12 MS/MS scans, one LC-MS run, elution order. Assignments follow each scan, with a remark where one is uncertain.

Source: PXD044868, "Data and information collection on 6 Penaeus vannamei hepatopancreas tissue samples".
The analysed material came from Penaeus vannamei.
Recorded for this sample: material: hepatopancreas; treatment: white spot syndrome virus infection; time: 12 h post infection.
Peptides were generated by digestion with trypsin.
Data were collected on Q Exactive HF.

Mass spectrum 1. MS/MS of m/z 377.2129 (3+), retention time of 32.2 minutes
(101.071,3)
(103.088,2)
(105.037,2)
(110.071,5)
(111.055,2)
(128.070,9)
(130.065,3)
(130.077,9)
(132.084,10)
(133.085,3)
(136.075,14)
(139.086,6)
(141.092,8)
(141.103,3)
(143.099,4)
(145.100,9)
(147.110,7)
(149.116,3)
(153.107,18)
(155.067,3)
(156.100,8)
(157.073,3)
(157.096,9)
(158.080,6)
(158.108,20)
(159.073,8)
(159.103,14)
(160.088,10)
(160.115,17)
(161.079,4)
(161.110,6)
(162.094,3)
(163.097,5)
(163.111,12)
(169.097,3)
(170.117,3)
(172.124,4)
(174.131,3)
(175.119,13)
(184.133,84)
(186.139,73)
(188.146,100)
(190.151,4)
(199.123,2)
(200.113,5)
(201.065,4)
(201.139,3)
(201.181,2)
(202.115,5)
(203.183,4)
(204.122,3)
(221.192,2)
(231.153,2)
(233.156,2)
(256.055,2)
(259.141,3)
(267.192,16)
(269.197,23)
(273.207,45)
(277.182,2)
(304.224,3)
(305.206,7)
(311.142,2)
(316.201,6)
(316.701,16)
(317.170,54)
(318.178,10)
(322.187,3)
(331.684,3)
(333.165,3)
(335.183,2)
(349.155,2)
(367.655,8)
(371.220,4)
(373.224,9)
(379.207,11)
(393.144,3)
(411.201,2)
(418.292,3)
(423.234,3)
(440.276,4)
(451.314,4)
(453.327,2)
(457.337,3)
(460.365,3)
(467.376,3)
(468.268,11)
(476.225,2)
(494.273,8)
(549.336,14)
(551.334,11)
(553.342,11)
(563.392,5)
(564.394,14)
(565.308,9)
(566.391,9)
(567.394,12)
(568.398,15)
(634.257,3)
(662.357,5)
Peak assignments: 175.119 y1; 423.234 y3; 494.273 y4; 565.308 y5; 662.357 y6; 331.684 y6^2; 259.141 y2-NH3; 440.276 a1; 136.075 immonium Y
Top candidate: [iTRAQ8plex]-YPAAFTR - moderate, 70%

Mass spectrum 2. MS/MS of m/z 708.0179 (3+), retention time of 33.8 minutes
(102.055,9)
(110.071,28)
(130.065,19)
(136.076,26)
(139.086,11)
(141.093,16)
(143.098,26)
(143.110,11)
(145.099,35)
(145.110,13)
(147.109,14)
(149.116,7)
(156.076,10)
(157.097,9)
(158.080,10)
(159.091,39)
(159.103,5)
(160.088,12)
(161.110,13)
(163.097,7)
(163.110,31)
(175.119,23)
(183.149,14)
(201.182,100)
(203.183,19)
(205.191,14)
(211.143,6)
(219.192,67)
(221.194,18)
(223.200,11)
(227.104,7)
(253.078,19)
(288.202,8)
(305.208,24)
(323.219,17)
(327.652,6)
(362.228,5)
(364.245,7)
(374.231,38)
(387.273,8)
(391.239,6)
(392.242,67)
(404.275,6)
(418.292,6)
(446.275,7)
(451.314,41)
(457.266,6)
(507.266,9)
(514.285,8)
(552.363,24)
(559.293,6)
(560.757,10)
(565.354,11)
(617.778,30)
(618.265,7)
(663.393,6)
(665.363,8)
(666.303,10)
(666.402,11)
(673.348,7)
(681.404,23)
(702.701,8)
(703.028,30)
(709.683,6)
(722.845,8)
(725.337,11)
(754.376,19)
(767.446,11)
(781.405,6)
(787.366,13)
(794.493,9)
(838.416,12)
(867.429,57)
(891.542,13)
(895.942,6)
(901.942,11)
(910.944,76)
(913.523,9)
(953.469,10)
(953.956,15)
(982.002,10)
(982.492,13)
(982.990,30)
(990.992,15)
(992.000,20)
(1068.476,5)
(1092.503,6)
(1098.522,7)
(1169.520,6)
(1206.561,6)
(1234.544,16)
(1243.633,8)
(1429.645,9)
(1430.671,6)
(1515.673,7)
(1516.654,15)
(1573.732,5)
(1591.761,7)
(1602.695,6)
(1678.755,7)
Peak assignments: 451.314 y1; 565.354 y2; 666.402 y3; 767.446 y4; 392.242 b1; 507.266 b2; 725.337 b4; 838.416 b5; 1068.476 b7; 1169.520 b8; 364.245 a1; 159.091 immonium W; 305.208 tag ion
Top candidate: [iTRAQ8plex]-SDM[Oxidation]AIDDTWTTNK[iTRAQ8plex] - strong, 90%
Modifications: an iTRAQ 8-plex tag on the N-terminus, oxidation on M3 and an iTRAQ 8-plex tag on K13
Elemental formula: C76[13C]14H144N22[15N]2O32S
Calculated monoisotopic mass: 2121.0510 Da
Protein: MAM domain-containing protein (C7M84_003986, A0A423TLP1)
Specificity: one end was not made by the enzyme
Order not shown by the fragments: M3-A4

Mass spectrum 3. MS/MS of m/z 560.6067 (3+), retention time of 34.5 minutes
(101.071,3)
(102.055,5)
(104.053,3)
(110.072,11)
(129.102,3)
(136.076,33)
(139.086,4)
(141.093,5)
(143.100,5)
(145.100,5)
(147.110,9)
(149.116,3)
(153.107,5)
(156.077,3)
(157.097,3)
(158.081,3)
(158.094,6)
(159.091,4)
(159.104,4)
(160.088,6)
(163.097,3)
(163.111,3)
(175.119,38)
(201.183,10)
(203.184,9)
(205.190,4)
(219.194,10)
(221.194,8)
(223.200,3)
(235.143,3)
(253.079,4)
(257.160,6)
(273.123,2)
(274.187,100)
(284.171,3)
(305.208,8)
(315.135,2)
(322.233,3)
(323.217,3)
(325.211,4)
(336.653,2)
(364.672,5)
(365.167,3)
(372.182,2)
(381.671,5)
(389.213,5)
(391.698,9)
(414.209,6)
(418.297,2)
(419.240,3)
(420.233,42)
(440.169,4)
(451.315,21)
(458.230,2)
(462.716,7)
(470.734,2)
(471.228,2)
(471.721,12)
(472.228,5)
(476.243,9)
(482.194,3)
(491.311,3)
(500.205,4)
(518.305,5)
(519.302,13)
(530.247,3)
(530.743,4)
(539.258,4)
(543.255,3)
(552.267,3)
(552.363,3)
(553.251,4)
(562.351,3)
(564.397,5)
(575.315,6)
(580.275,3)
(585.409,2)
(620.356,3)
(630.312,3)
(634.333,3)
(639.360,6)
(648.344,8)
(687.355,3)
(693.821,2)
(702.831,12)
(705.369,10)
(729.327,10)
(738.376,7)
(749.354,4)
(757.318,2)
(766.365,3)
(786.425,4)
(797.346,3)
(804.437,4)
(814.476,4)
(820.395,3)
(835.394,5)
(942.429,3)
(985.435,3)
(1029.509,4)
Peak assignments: -
Top candidate: not identified

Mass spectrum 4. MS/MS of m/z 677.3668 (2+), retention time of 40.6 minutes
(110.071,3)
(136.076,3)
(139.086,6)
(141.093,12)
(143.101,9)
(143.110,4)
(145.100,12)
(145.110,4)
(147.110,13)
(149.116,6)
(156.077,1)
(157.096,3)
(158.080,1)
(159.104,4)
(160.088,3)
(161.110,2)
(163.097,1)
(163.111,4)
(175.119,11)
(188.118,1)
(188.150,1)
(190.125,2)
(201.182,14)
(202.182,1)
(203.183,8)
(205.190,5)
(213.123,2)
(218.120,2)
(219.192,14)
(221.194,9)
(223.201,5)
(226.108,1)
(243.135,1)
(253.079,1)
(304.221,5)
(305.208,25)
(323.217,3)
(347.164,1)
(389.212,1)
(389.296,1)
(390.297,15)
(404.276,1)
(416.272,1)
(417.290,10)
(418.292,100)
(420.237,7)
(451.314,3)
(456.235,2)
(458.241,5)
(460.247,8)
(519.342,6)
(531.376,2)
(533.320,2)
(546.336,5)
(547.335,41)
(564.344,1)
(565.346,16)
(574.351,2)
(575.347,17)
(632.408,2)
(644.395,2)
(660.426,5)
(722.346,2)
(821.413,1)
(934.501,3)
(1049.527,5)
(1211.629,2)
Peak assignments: 175.119 y1; 389.212 y3; 722.346 y6; 821.413 y7; 934.501 y8; 420.237 b1; 533.320 b2
Top candidate: [iTRAQ8plex]-DIVFGEVDR - weak, 60%

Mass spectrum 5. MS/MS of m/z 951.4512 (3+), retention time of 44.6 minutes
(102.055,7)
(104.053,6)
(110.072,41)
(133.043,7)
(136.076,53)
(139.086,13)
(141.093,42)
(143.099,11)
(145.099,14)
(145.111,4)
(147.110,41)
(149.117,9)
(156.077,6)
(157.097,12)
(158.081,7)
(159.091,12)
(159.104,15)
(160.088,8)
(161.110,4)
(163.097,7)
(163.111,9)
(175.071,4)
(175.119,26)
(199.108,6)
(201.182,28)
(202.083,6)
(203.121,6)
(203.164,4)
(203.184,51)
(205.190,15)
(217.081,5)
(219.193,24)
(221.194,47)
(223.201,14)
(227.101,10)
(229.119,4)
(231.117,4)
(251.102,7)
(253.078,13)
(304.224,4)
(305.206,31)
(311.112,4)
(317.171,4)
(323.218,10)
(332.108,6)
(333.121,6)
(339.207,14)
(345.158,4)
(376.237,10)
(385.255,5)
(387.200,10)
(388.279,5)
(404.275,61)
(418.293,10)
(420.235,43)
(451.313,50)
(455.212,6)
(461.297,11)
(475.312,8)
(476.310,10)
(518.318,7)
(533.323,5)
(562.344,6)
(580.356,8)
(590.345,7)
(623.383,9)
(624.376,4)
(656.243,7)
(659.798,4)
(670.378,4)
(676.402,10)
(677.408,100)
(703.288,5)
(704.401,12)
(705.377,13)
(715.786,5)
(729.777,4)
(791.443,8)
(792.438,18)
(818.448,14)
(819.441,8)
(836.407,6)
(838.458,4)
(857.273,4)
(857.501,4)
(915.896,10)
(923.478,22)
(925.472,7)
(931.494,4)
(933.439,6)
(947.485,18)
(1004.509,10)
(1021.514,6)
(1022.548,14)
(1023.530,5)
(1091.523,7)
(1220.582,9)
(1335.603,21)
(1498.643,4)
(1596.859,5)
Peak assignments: 451.313 y1; 580.356 y2; 677.408 y3; 339.207 y3^2; 792.438 y4; 923.478 y5; 1022.548 y6; 404.275 b1; 461.297 b2; 518.318 b3; 704.401 b4; 818.448 b5; 947.485 b6; 1004.509 b7; 1091.523 b8; 1220.582 b9; 1335.603 b10; 1498.643 b11; 562.344 y2-H2O; 915.896 y13-H2O^2; 676.402 a4; 332.108 internal SED; 333.121 internal SNM; 345.158 internal NMV; 102.055 immonium E; 104.053 immonium M; 136.076 immonium Y; 159.091 immonium W
Top candidate: [iTRAQ8plex]-VGGWNEGSEDYSNMVMDPEK[iTRAQ8plex] - very strong, 99%
Modifications: an iTRAQ 8-plex tag on the N-terminus and an iTRAQ 8-plex tag on K20
Elemental formula: C108[13C]14H186N30[15N]2O42S2
Calculated monoisotopic mass: 2851.3254 Da
Protein: Chitinase 4 (C7M84_014264, A0A3R7Q3K5)
Specificity: one end was not made by the enzyme
Order not shown by the fragments: S12-M14

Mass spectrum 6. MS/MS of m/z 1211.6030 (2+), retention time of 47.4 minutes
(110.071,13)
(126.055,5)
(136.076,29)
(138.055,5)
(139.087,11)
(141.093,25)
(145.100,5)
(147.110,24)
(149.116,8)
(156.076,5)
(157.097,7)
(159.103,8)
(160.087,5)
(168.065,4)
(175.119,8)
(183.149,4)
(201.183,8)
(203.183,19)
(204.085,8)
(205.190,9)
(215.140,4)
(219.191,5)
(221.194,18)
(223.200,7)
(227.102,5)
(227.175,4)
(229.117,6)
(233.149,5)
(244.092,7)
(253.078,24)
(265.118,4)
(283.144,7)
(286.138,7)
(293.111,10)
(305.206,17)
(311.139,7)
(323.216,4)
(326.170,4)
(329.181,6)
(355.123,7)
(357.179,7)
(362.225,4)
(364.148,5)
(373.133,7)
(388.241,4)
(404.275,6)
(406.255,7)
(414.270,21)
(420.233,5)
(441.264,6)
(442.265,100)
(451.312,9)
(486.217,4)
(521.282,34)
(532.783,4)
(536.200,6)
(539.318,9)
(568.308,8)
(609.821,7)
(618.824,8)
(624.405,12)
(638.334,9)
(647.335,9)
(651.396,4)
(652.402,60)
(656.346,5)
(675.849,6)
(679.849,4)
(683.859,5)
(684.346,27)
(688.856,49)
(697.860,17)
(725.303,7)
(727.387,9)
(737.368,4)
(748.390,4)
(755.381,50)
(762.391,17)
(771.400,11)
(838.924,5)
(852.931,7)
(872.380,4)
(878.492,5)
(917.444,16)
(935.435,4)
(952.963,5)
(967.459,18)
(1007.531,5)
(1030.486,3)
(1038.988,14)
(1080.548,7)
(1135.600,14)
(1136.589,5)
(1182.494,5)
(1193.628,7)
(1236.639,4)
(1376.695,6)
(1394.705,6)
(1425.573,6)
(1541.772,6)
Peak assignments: 233.149 y2; 442.265 b1; 539.318 b2; 652.402 b3; 878.492 b5; 1007.531 b6; 1135.600 b8; 1236.639 b9; 647.335 b10^2; 1394.705 b11; 697.860 b11^2; 1541.772 b12; 771.400 b12^2; 852.931 b13^2; 917.444 b14^2; 952.963 b15^2; 1038.988 b17^2; 215.140 y2-H2O; 638.334 b10-H2O^2; 1376.695 b11-H2O; 688.856 b11-H2O^2; 762.391 b12-H2O^2; 414.270 a1; 624.405 a3; 227.102 internal PE; 227.175 internal IL; 229.117 internal DI; 244.092 internal AGD; 265.118 internal YE-CO; 283.144 internal FY-CO; 286.138 internal GDI; 293.111 internal YE; 311.139 internal FY; 364.148 internal YEA; 373.133 internal EAGD; 110.071 immonium H; 136.076 immonium Y
Top candidate: [iTRAQ8plex]-HPIPEEGATGTFYEAGDILT - very strong, 99%
Modifications: an iTRAQ 8-plex tag on the N-terminus
Elemental formula: C102[13C]7H164N25[15N]O36
Calculated monoisotopic mass: 2421.2007 Da
Protein: Peptidase M13 N-terminal domain-containing protein (C7M84_011757, A0A423T0G7)
Specificity: one end was not made by the enzyme
Order not shown by the fragments: P4-E5, G7-A8, G16-D17, L19-T20

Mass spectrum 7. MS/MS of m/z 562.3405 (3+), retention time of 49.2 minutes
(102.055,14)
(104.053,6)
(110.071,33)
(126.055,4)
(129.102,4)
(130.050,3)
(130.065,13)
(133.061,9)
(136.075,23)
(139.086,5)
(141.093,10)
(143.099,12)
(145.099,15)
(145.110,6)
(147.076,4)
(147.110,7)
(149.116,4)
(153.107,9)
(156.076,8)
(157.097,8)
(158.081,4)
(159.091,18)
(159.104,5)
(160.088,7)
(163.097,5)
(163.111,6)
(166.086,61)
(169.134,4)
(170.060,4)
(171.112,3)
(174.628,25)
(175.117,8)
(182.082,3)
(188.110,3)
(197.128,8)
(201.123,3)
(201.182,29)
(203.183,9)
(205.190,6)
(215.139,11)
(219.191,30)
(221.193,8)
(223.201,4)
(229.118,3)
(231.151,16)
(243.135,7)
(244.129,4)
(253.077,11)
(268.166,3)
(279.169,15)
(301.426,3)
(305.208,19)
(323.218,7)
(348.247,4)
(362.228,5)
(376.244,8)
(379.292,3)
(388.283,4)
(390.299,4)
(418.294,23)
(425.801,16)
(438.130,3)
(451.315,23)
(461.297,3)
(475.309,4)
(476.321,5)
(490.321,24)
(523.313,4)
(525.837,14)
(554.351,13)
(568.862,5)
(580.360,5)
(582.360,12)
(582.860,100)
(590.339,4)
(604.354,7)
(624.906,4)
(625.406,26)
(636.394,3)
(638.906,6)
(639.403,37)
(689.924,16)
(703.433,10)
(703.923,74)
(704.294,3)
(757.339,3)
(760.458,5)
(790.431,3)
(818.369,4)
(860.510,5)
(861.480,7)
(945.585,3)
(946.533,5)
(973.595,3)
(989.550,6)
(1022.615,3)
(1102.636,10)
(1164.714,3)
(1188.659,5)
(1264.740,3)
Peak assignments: 166.086 y1; 279.169 y2; 418.294 b1; 425.801 b2^2; 490.321 b3^2; 525.837 b4^2; 554.351 b5^2; 1164.714 b6; 582.860 b6^2; 639.403 b7^2; 703.923 b8^2; 760.458 b9^2; 390.299 a1; 102.055 immonium E
Top candidate: [iTRAQ8plex]-IK[iTRAQ8plex]EAGGIELF - very strong, 99%
Modifications: an iTRAQ 8-plex tag on the N-terminus and an iTRAQ 8-plex tag on K2
Elemental formula: C64[13C]14H129N17[15N]2O21
Calculated monoisotopic mass: 1684.0021 Da
Protein: Glucosamine-6-phosphate isomerase (C7M84_002318, A0A423TR93)
Specificity: one end was not made by the enzyme
Order not shown by the fragments: none

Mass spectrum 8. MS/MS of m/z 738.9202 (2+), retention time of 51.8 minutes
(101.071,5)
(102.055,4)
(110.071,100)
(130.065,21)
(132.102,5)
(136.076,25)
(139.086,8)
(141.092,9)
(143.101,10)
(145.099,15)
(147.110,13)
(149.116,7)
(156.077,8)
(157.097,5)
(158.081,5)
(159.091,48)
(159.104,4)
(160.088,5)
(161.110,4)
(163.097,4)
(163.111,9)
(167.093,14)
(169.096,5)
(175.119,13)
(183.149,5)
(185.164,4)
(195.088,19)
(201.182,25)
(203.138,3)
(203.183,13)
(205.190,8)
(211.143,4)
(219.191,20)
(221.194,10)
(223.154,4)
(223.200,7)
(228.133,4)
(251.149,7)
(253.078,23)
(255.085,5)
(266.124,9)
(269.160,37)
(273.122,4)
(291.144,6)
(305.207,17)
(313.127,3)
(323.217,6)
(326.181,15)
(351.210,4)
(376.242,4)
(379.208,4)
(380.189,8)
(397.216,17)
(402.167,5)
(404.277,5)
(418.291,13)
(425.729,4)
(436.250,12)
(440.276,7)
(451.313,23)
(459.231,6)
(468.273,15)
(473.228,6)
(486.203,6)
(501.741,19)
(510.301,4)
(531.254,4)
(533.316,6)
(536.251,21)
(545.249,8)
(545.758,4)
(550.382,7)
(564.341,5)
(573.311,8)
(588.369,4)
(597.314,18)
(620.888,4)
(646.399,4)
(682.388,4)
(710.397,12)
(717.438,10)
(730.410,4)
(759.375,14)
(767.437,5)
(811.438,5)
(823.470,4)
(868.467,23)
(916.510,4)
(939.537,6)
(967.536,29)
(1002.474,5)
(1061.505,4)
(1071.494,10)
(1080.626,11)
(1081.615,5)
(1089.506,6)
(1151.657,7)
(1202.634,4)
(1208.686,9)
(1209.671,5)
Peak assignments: 132.102 y1; 269.160 y2; 326.181 y3; 397.216 y4; 510.301 y5; 767.437 y8; 468.273 b1; 597.314 b2; 710.397 b3; 811.438 b4; 868.467 b5; 967.536 b6; 1080.626 b7; 1151.657 b8; 1208.686 b9; 251.149 y2-H2O; 379.208 y4-H2O; 440.276 a1; 939.537 a6; 730.410 p-NH3^2; 266.124 internal AGH; 102.055 immonium E; 110.071 immonium H; 136.076 immonium Y
Top candidate: [iTRAQ8plex]-YEITGVIAGHL - very strong, 99%
Modifications: an iTRAQ 8-plex tag on the N-terminus
Elemental formula: C61[13C]7H109N16[15N]O19
Calculated monoisotopic mass: 1475.8291 Da
Protein: Beta-1,3-glucan-binding protein (C7M84_011247, A0A3R7M1N6)
Specificity: one end was not made by the enzyme
Order not shown by the fragments: none

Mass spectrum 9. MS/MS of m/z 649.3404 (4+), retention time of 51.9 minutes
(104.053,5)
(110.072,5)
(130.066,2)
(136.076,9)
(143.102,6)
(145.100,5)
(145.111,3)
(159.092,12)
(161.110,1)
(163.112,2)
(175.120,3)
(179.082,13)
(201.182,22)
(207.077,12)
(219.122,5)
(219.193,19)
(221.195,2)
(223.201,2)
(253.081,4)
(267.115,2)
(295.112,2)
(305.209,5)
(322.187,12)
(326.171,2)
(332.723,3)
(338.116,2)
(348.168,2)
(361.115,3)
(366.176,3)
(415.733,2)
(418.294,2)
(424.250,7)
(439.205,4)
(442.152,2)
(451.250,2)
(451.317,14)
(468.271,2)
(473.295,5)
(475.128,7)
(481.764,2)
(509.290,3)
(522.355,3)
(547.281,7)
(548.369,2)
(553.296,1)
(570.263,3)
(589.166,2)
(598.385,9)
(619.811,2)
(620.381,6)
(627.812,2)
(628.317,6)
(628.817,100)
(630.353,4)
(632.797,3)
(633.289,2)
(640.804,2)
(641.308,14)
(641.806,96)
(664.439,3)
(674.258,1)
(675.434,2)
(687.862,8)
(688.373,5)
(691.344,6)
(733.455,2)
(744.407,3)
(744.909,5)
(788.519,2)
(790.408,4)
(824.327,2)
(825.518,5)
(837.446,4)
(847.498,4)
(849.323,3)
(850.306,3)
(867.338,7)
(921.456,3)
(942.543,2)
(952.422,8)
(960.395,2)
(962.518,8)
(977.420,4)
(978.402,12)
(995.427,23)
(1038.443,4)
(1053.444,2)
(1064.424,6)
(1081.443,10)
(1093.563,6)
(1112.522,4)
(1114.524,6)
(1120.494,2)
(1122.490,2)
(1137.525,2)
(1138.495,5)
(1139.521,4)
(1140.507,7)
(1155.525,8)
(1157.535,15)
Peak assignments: 175.120 y1; 664.439 y3; 332.723 y3^2; 509.290 y6^2; 630.353 y8^2; 687.862 y9^2; 744.407 y10^2; 837.446 y11^2; 366.176 b3; 691.344 b6; 790.408 b7; 921.456 b8; 348.168 b3-H2O; 104.053 immonium M; 110.072 immonium H; 159.092 immonium W; 744.909 y10^2+i
Top candidate: HDLPLDVMWLDIEHTDGK[iTRAQ8plex]R - strong, 90%
Modifications: an iTRAQ 8-plex tag on K18
Elemental formula: C108[13C]7H180N31[15N]O34S
Calculated monoisotopic mass: 2593.3266 Da
Protein: Glucosidase II subunit alpha (C7M84_001073, A0A3R7PRD0)
Order not shown by the fragments: H1-L3, P4-D6, I12-E13, H14-D16, G17-K18

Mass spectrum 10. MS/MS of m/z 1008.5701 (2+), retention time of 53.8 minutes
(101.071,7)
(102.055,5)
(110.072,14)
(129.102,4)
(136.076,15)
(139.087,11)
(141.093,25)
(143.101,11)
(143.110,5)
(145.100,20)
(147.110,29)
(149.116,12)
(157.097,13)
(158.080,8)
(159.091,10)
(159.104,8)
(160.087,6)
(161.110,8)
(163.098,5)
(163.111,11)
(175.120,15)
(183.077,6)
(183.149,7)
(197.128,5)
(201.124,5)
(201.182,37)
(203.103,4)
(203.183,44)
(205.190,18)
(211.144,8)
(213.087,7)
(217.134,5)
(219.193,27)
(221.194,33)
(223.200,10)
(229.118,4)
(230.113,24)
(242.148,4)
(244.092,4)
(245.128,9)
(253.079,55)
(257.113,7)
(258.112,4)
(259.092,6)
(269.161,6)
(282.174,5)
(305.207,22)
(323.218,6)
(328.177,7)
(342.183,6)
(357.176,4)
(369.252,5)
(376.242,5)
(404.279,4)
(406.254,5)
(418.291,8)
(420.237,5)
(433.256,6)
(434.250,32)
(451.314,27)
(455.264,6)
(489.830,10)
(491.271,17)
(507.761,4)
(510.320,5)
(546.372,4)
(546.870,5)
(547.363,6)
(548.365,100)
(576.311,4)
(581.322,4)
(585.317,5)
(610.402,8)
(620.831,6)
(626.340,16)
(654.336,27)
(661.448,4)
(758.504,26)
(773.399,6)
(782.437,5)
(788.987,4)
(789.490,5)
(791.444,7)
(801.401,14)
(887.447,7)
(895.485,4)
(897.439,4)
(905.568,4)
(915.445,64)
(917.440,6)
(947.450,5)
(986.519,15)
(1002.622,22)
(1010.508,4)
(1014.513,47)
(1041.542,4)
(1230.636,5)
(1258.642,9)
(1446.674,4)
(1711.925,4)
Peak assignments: 451.314 y1; 548.365 y2; 661.448 y3; 758.504 y4; 905.568 y5; 1002.622 y6; 434.250 b1; 491.271 b2; 654.336 b3; 801.401 b4; 915.445 b5; 1014.513 b6; 1258.642 b8; 897.439 b5-H2O; 406.254 a1; 626.340 a3; 887.447 a5; 986.519 a6; 1230.636 a8; 455.264 internal PFPL; 102.055 immonium E; 136.076 immonium Y; 305.207 tag ion
Top candidate: [iTRAQ8plex]-EGYFNVPFPLPK[iTRAQ8plex] - very strong, 99%
Modifications: an iTRAQ 8-plex tag on the N-terminus and an iTRAQ 8-plex tag on K12
Elemental formula: C84[13C]14H146N20[15N]2O23
Calculated monoisotopic mass: 2015.1342 Da
Protein: Aminopeptidase (C7M84_014558, A0A423ST31)
Specificity: one end was not made by the enzyme
Order not shown by the fragments: none

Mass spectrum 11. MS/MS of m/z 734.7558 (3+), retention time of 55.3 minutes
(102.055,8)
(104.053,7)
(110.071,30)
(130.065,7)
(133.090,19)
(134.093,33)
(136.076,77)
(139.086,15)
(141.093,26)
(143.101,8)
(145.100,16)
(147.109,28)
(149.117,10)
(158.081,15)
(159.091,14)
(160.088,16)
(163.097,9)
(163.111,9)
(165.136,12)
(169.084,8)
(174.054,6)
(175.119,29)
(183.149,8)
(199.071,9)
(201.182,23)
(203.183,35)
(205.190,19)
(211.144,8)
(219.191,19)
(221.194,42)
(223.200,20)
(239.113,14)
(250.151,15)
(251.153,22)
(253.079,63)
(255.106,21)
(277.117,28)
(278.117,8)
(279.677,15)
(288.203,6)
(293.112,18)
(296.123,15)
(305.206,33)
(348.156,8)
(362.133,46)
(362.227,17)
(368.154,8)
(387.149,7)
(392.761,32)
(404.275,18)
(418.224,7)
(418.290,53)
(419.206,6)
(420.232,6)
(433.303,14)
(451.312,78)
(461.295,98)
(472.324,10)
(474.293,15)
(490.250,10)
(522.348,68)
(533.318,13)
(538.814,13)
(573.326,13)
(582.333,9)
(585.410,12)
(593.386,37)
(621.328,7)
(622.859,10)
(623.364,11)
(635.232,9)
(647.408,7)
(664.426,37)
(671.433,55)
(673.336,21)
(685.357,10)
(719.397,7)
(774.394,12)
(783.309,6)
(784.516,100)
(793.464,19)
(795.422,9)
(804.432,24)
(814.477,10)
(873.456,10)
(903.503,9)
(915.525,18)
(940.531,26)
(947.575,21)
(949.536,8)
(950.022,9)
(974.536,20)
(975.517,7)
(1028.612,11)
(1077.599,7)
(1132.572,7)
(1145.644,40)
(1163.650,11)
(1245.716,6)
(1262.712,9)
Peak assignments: -
Top candidate: none found

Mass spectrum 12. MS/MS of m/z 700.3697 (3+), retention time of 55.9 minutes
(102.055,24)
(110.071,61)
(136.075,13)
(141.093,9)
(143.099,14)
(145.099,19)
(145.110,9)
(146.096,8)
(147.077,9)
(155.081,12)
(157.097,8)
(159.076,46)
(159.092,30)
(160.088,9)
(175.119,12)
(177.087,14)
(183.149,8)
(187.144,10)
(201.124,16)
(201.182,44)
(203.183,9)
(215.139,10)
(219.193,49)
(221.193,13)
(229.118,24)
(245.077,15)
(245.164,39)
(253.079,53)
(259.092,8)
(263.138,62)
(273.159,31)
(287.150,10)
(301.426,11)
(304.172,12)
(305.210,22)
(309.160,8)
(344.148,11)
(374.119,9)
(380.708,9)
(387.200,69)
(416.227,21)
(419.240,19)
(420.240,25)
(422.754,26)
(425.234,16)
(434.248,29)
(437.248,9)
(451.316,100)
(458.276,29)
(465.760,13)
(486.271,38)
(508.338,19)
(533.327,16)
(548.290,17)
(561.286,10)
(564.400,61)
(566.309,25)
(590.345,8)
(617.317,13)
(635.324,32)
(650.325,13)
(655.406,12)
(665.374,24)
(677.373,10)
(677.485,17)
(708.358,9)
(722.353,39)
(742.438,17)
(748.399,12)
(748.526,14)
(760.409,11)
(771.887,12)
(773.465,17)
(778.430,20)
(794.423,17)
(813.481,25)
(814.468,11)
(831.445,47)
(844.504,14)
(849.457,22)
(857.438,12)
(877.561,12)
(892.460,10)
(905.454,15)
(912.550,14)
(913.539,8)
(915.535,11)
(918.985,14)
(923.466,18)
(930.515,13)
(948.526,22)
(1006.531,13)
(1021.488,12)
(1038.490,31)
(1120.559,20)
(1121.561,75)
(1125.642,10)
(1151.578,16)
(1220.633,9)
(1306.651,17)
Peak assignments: 263.138 y2; 419.240 y3; 566.309 y4; 665.374 y5; 794.423 y6; 923.466 y7; 1038.490 y8; 1151.578 y9; 434.248 b1; 548.290 b2; 635.324 b3; 849.457 b5; 948.526 b6; 918.985 b13^2; 905.454 y7-H2O; 617.317 b3-H2O; 831.445 b5-H2O; 930.515 b6-H2O; 374.119 internal DEE; 102.055 immonium E; 305.210 tag ion
Top candidate: [iTRAQ8plex]-ENSLTVLDEEVFRPF - very strong, 99%
Modifications: an iTRAQ 8-plex tag on the N-terminus
Elemental formula: C88[13C]7H147N22[15N]O30
Calculated monoisotopic mass: 2098.0889 Da
Protein: Oplophorus-luciferin 2-monooxygenase non-catalytic subunit (C7M84_013662, A0A3R7PEE1)
Specificity: one end was not made by the enzyme
Order not shown by the fragments: L4-T5, P14-F15